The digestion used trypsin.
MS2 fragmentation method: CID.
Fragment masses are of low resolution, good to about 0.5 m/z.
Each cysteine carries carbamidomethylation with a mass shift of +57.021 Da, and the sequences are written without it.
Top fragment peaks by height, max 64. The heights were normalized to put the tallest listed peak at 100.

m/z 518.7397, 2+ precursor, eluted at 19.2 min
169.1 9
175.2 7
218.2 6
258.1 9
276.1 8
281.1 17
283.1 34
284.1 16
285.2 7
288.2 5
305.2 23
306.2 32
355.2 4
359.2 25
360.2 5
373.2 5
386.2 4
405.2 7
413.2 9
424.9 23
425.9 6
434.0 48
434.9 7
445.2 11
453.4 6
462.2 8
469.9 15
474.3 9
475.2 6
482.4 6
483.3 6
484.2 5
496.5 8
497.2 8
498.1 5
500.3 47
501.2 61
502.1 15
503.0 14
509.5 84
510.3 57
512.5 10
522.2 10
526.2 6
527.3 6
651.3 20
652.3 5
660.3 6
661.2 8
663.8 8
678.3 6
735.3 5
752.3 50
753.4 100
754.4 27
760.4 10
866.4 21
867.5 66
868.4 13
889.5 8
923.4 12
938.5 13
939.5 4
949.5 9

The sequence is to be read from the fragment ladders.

Taking the precursor at m/z 518.7397 with its charge of 2+, we get a neutral mass of 1035.465 Da.

y series from the C-terminal end, starting value H2O + H+ (19.018):
y1 175.2: +156.2 = R
y3 359.2: +184.0 = possibly A + L/I, or P + S (order not shown)
y4 522.2: +163.0 = a gap consistent with Y
y5 651.3: +129.1 = E
y6 752.3: +101.0 = T
y7 866.4: +114.1 = N
y8 923.4: +57.0 = G
Whole peptide (MH+) minus the last y ion: 113.1 = L/I

Beginning at a proton (1.007), read the b ions from the N-terminus:
b 285.2: +284.2 = possibly F + H, or H + M(+15.99), or K/Q + R (order not shown)
b 386.2: +101.0 = T
b 678.3: +292.1 = possibly E + Y (order not shown)
Delta (MH+ - H2O - last b): 340.2 = an unassigned stretch

These steps get as far as LGNTE{163.0}{184.0}R, leaving the gaps open. I and L are not distinguished.

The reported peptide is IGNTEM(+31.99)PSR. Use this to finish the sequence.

- M(+31.99): calculated 163.030, observed 163.0
- PS: calculated 184.085, observed 184.0
Total: 1035.466 Da calculated, 1035.465 Da from the precursor.

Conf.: 90%
Fragment assignments: 509.5 is prec-H2O++ | 752.3 is y6 | 434.0 is y7++ | 359.2 is y3 | 866.4 is y7 | 651.3 is y5 | 923.4 is y8 | 522.2 is y4 | 661.2 is b6-NH3 | 497.2 is b5-H2O | 462.2 is y8++ | 175.2 is y1 | 285.2 is b3 | 660.3 is b6-H2O | 678.3 is b6 | 360.2 is y3 M+1 | 735.3 is y6-NH3 | 652.3 is y5 M+1 | 386.2 is b4